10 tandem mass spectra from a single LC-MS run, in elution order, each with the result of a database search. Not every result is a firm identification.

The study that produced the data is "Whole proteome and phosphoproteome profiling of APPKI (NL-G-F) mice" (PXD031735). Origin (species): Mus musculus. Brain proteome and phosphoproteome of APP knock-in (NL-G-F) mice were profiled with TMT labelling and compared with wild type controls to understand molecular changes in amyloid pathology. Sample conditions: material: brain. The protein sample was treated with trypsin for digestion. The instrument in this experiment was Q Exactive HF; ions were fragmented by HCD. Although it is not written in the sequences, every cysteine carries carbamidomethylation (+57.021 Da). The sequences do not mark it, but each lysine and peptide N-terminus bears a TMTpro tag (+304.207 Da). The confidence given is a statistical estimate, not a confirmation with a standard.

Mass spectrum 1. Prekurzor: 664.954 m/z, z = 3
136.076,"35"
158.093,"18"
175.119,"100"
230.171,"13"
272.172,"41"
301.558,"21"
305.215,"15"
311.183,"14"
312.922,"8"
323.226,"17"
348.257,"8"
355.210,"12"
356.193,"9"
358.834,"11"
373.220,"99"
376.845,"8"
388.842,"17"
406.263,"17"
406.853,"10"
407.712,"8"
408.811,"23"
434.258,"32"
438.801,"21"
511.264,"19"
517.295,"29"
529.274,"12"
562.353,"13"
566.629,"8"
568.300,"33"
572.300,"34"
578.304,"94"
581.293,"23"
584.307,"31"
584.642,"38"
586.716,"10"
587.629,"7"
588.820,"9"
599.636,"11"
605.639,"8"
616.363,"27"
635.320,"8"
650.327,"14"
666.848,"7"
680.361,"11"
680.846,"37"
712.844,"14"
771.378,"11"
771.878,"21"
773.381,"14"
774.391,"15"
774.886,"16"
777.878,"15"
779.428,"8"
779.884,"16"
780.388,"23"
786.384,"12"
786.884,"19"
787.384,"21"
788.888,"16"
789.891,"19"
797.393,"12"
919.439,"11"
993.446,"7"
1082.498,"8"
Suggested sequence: EM[Oxidation]VYAS[Phospho]RESS[Phospho]PTR (50%) / EM[Oxidation]VY[Phospho]ASRESS[Phospho]PTR (35%) / EM[Oxidation]VYAS[Phospho]RES[Phospho]SPTR (5%)
Species: Mus musculus
Neutral mass: 1991.840 Da
Peak identities, taking the likeliest candidate: Imm-Y 136.076, y1-NH3 158.093, y1 175.119, whole tag 305.215, y3-H2O 355.210, y3-NH3 356.193, y3 373.220, a1 406.263, y7-H3PO4^2+ 407.712, b1 434.258, b2-CH4SO 517.295, y5-H3PO4 529.274, b2 581.293, b3-CH4SO 616.363, b3 680.361, b4-CH4SO 779.428

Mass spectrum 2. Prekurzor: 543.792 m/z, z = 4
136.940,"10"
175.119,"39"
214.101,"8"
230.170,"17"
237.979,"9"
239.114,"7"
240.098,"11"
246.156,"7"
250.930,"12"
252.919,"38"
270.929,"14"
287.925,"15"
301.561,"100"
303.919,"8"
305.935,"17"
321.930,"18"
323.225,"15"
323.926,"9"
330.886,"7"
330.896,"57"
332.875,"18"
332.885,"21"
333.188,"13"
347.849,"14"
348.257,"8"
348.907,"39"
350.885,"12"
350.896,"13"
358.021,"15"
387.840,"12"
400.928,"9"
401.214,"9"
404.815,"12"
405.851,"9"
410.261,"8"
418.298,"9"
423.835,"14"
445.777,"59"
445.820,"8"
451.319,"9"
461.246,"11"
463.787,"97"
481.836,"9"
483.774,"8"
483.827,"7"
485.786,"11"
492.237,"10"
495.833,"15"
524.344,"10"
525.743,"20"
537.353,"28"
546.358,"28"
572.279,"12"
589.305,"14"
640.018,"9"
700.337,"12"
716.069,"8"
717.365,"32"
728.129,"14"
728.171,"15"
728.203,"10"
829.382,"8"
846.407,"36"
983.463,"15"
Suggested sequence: KAS[Phospho]LTHEQQQSAR (95%)
Theoretical neutral mass: 2171.1345 Da
Species: Mus musculus
Neutral mass: 2171.139 Da
Peak identities: y1 175.119, y2 246.156, y3 333.188, y4 461.246, y8^2+ 492.237, b4-H3PO4^2+ 495.833, b5-H3PO4^2+ 546.358, y5-NH3 572.279, y5 589.305, y6-NH3 700.337, y6 717.365, y7-NH3 829.382, y7 846.407, y8 983.463

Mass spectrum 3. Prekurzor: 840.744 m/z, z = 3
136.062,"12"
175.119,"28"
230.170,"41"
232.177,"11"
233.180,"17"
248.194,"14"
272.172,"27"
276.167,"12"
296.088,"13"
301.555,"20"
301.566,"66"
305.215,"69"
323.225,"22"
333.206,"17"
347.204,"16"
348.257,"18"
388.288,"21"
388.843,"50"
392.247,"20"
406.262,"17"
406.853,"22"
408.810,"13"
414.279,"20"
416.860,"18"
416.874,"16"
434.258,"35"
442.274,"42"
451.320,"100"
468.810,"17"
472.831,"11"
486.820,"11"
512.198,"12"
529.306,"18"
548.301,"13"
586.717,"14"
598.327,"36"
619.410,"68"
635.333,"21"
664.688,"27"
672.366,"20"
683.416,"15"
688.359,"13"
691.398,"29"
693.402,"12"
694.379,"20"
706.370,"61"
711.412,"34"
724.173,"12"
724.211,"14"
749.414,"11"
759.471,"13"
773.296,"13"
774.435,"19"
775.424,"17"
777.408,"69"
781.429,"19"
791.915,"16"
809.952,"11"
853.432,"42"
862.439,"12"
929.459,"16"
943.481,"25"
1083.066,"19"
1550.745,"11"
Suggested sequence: ENSAAPS[Phospho]PGRPQSAS[Phospho]PAK (95%)
Theoretical neutral mass: 2519.2068 Da
Species: Mus musculus
Neutral mass: 2519.210 Da
Peak identities: whole tag 305.215, a1 406.262, b1 434.258, y1 451.320, b2 548.301, y3 619.410, b3 635.333, b4-H2O 688.359, y11-H3PO4^2+ 691.398, b4 706.370, a5 749.414, y5-H3PO4 759.471, b5 777.408, b7-H3PO4 943.481

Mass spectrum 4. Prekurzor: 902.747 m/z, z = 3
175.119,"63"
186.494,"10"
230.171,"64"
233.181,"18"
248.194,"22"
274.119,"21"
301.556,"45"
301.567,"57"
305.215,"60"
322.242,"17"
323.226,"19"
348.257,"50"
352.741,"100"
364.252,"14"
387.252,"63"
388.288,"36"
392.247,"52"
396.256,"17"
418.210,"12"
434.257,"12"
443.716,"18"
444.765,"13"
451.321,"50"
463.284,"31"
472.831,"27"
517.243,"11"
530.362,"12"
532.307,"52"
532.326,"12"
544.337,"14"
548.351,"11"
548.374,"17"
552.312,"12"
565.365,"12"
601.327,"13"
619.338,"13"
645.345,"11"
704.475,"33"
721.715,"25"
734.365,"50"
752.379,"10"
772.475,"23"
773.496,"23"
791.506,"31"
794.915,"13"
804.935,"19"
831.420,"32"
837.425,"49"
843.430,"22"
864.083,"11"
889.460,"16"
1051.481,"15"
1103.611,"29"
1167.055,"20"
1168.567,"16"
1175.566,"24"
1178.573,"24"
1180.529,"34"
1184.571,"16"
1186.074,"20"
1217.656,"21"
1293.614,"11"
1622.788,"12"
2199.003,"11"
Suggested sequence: SAS[Phospho]SDTSEELNSQDS[Phospho]PKR (45%) / SASSDT[Phospho]SEELNSQDS[Phospho]PKR (30%) / SASS[Phospho]DTSEELNSQDS[Phospho]PKR (15%) / SASSDTS[Phospho]EELNSQDS[Phospho]PKR (5%)
Species: Mus musculus
Neutral mass: 2705.219 Da
Peak identities, taking the likeliest candidate: y1 175.119, whole tag 305.215, y3^2+ 352.741, a1 364.252, y4-H3PO4^2+ 387.252, b1 392.247, y5-H3PO4^2+ 444.765, b2 463.284, b3-H3PO4 532.307, y7-H3PO4^2+ 552.312, b4-H3PO4 619.338, y3 704.475, b5-H3PO4 734.365, y4-H3PO4 773.496, y11-H3PO4^2+ 794.915, b8-H3PO4 1051.481, y7-H3PO4 1103.611, b9-H3PO4 1180.529, y7-NH3 1184.571, y8-H3PO4 1217.656, b10-H3PO4 1293.614

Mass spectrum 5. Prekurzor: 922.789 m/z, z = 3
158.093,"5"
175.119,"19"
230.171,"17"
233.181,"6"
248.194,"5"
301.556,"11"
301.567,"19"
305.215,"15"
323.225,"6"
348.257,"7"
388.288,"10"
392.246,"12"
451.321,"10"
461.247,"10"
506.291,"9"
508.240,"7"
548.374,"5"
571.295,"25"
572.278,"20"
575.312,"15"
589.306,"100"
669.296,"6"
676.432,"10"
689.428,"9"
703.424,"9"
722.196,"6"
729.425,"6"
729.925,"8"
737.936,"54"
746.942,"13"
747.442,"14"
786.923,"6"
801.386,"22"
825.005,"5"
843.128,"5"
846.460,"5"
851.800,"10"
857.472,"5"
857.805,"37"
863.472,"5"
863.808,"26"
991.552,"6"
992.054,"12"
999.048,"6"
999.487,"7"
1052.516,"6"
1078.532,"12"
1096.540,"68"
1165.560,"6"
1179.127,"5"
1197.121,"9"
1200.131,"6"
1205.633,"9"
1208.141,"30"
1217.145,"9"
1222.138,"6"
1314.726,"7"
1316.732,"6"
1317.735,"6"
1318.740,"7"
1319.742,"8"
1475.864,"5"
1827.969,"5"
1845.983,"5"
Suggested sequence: SNS[Phospho]LRKES[Phospho]PPTPDQGAASR (98%)
Theoretical neutral mass: 2765.3396 Da
Species: Mus musculus
Neutral mass: 2765.345 Da
Peak identities: y1-NH3 158.093, y1 175.119, whole tag 305.215, b1 392.246, y5 461.247, b2 506.291, internal PPTPD 508.240, y6-H2O 571.295, y6-NH3 572.278, b3-H3PO4 575.312, y6 589.306, b7-H3PO4^2+ 703.424, b8-H3PO4^2+ 786.923, y8 801.386, y10 999.487, y11-H2O 1078.532, y11 1096.540, y12-H3PO4 1165.560

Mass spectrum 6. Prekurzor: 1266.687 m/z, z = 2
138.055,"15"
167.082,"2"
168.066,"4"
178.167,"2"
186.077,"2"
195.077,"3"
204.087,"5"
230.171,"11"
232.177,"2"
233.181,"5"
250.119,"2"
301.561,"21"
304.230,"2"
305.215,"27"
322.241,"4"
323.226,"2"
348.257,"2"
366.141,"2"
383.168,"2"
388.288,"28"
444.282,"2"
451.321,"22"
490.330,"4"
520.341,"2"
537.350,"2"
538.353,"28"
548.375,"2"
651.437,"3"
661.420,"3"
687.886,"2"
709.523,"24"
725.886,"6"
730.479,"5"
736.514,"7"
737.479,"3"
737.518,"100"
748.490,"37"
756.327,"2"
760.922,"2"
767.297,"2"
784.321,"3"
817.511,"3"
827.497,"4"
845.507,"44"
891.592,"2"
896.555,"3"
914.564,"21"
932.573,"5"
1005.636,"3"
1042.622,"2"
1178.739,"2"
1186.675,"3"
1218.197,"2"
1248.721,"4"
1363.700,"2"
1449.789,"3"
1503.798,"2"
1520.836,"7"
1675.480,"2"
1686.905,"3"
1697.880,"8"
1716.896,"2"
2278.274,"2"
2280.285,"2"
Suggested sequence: KPGNNEGSGAPS[Phospho]PLSK (99%)
Theoretical neutral mass: 2531.3567 Da
Species: Mus musculus
Neutral mass: 2531.359 Da
Peak identities: whole tag 305.215, internal PGNN 383.168, y1 451.321, y2-H2O 520.341, y2 538.353, y3 651.437, b8-H2O^2+ 687.886, a1 709.523, y4-H2O 730.479, b1 737.518, y4 748.490, b10^2+ 760.922, y5-H3PO4 817.511, b3 891.592, y6-H3PO4 914.564, b4 1005.636, y8-H3PO4 1042.622, y10-H3PO4 1186.675, b6 1248.721, b9 1449.789, b10-NH3 1503.798, b10 1520.836, b12-H3PO4 1686.905, y15-H3PO4 1697.880

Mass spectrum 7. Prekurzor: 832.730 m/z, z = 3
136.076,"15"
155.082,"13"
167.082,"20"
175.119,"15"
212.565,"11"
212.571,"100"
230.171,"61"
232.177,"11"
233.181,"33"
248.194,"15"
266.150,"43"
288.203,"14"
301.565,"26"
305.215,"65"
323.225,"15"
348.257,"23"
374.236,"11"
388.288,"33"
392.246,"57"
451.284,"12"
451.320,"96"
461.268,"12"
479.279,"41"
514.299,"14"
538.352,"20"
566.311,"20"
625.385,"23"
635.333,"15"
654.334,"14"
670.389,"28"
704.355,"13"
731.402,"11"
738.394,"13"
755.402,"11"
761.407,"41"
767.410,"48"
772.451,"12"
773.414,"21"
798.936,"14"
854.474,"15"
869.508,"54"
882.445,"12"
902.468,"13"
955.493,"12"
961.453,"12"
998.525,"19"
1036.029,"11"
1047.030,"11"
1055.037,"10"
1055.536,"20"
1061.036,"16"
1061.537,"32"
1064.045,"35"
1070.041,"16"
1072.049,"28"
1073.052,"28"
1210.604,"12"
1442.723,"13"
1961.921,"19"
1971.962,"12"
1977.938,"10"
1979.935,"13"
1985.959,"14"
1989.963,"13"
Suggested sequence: SSSS[Phospho]S[Phospho]QESLNRPFSSK (90%)
Theoretical neutral mass: 2495.1592 Da
Species: Mus musculus
Neutral mass: 2495.168 Da
Peak identities: whole tag 305.215, b1 392.246, a2 451.284, y1 451.320, b2-H2O 461.268, b2 479.279, y2 538.352, b3 566.311, y3 625.385, b4-H3PO4 635.333, y9^2+ 670.389, y4 772.451, y11^2+ 798.936, y5 869.508, y12^2+ 882.445

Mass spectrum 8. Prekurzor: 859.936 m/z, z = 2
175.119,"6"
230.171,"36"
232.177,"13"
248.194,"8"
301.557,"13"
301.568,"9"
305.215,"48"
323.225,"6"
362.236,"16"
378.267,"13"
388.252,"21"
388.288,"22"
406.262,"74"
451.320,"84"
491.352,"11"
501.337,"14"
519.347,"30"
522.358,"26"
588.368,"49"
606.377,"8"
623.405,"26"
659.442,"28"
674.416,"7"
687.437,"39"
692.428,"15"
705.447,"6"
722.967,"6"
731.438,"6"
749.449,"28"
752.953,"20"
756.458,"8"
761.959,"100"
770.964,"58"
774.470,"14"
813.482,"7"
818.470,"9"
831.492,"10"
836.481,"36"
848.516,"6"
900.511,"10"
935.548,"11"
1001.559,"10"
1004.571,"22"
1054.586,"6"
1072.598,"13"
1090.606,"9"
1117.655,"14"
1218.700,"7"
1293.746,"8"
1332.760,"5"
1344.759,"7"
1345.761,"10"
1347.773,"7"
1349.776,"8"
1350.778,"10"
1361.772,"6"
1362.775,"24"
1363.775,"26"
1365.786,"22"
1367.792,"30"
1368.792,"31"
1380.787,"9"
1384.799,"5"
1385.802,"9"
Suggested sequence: TIS[Phospho]VSGS[Phospho]TAK (95%)
Theoretical neutral mass: 1717.8550 Da
Species: Mus musculus
Neutral mass: 1717.857 Da
Peak identities: whole tag 305.215, a1 378.267, b1 406.262, y1 451.320, a2 491.352, b2-H2O 501.337, b2 519.347, y2 522.358, b3-H3PO4 588.368, y3-NH3 606.377, y3 623.405, b4-H3PO4 687.437, y4-H3PO4 692.428, y5-H3PO4 749.449, b5-H3PO4 774.470, b6-H3PO4 831.492, y6-H3PO4 836.481, y7-H3PO4 935.548

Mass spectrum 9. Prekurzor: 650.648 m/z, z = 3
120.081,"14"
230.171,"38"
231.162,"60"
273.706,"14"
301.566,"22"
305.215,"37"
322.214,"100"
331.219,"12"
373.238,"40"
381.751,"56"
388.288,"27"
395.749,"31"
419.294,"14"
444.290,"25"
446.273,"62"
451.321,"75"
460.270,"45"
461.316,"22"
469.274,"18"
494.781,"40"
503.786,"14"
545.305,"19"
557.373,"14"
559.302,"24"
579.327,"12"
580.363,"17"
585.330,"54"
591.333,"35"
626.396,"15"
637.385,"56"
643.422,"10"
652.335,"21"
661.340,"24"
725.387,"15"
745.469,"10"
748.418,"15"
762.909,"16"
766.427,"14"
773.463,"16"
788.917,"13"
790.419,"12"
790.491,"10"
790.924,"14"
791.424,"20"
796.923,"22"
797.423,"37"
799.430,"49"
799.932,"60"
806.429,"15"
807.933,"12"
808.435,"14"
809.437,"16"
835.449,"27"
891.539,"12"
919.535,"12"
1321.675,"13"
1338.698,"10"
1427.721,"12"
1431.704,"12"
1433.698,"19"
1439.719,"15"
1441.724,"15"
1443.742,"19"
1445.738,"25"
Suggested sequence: RLS[Phospho]FES[Phospho]EGEK (99%)
Theoretical neutral mass: 1948.9194 Da
Species: Mus musculus
Neutral mass: 1948.922 Da
Peak identities: Imm-F 120.081, b1^2+ 231.162, whole tag 305.215, b3-H3PO4^2+ 322.214, b4-H3PO4^2+ 395.749, y1 451.321, b5-H3PO4^2+ 460.270, b1 461.316, b2-NH3 557.373, y2 580.363, y3 637.385, b3-H3PO4 643.422, y4-H2O 748.418, y4 766.427, b4-H3PO4 790.491, y5-H3PO4 835.449, b5-H3PO4 919.535

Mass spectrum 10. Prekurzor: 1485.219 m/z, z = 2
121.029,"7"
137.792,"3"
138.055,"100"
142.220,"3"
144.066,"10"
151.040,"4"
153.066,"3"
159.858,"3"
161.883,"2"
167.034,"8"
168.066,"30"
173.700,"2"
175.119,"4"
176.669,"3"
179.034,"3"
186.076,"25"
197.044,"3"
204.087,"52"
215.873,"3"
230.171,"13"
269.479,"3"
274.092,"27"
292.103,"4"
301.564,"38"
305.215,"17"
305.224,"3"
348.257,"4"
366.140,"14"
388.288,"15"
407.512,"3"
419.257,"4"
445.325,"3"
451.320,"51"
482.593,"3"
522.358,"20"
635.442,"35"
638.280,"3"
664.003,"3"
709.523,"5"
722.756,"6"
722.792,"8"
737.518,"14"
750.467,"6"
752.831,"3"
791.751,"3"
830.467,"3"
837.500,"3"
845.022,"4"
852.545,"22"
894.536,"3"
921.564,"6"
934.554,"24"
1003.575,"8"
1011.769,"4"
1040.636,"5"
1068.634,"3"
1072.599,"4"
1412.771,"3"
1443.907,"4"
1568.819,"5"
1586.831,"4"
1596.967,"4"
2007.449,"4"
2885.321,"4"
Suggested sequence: KDS[Phospho]FSQESSPSS[Phospho]PSDLAK (60%) / KDSFS[Phospho]QESSPSS[Phospho]PSDLAK (15%) / KDSFSQESS[Phospho]PSS[Phospho]PSDLAK (10%) / KDSFSQES[Phospho]SPSS[Phospho]PSDLAK (5%)
Species: Mus musculus
Neutral mass: 2968.423 Da
Peak identities, taking the likeliest candidate: whole tag 305.215, y1 451.320, y2 522.358, y3 635.442, a1 709.523, b1 737.518, y4 750.467, y5 837.500, b2 852.545, b3-H3PO4 921.564, y6 934.554, y7-H3PO4 1003.575, b4-H3PO4 1068.634, b7-H3PO4 1412.771, b9-H3PO4 1586.831